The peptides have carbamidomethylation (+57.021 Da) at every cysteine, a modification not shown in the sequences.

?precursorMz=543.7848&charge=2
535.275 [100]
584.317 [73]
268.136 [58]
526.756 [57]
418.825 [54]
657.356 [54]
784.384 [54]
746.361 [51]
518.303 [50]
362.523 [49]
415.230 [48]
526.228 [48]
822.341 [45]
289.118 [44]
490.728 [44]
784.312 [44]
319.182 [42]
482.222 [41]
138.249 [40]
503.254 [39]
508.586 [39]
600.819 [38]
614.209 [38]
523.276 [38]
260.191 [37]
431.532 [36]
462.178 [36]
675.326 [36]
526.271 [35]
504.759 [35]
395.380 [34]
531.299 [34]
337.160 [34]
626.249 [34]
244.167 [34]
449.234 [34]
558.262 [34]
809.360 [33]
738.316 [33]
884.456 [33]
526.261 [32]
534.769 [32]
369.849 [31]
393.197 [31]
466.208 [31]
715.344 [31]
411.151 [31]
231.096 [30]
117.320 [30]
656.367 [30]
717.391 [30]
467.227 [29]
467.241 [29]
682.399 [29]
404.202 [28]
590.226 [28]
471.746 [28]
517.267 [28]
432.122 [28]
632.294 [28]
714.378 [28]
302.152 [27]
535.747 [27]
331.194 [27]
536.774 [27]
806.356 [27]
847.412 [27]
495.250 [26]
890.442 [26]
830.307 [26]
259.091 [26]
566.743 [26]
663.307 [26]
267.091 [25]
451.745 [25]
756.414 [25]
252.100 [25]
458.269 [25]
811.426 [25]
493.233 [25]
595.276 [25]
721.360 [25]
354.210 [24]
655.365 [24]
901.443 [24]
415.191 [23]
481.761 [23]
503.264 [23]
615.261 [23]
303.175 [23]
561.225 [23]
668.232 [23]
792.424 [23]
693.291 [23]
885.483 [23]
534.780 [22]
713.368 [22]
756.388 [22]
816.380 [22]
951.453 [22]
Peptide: not identified
Neutral mass: 1085.555 Da

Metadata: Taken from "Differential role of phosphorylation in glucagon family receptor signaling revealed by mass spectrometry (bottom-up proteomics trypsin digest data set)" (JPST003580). The material is from Homo sapiens. Proteolysis: trypsin.